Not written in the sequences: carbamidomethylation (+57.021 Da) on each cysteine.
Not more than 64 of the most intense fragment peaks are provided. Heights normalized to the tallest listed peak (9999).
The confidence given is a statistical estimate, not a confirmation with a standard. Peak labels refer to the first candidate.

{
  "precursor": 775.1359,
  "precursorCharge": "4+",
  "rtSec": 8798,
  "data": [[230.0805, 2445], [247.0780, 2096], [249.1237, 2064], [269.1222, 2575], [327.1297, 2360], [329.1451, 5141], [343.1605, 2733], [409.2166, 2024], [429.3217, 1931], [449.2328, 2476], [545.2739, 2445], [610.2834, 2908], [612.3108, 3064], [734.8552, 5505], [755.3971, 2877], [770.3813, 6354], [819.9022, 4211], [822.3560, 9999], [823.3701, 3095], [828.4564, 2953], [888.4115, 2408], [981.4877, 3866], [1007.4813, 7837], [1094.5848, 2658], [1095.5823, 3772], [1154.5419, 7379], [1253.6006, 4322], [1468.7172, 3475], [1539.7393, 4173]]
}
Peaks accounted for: y(6) = 610.2834 | y(8) +PD = 822.3560 | y(10) +GK = 1007.4813 | y(11) +F = 1154.5419 | y(12) +V = 1253.6006 | y(15) +GSA = 1468.7172 | y(15)^2 = 734.8552 | y(16) +A = 1539.7393 | y(16)^2 = 770.3813 | y(17)^2 +V = 819.9022 | b(3) +VDN = 329.1451 | b(7) = 755.3971 | int(TF) = 249.1237 | int(DNI) = 343.1605
Proposed peptides:
1. VDNIAEIAAAGADTFVAGSAVFGKPDADGGYK, probability 0.90
Mods: none
Formula: C137H209N35O47
Error: +3.4 ppm
Intensity explained: 63%
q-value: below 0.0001
Protein: Ribulose-phosphate 3-epimerase (cbbE2, Q1LIH8)
Position in protein: 220-251
Protein's organism: Cupriavidus metallidurans
Residues the ladder does not order: V1-N3, I4-I7, A8-F15, G18-A20, G23-K24, P25-D26, A27-K32

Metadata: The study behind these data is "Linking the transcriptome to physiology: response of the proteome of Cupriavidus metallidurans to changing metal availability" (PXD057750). Sample source (organism): Cupriavidus metallidurans CH34. Ultrasonication, ultracentrifugation into soluble and membrane fractions, SP3 digestion with trypsin/Lys-C, C18 cleanup; 180 min nanoLC gradient, Orbitrap Exploris 480 with FAIMS, label-free. Sample conditions: medium: Tris-buffered mineral salt medium with sodium gluconate. Cleavage enzyme: trypsin. Run on Orbitrap Exploris 480, fragmented with HCD.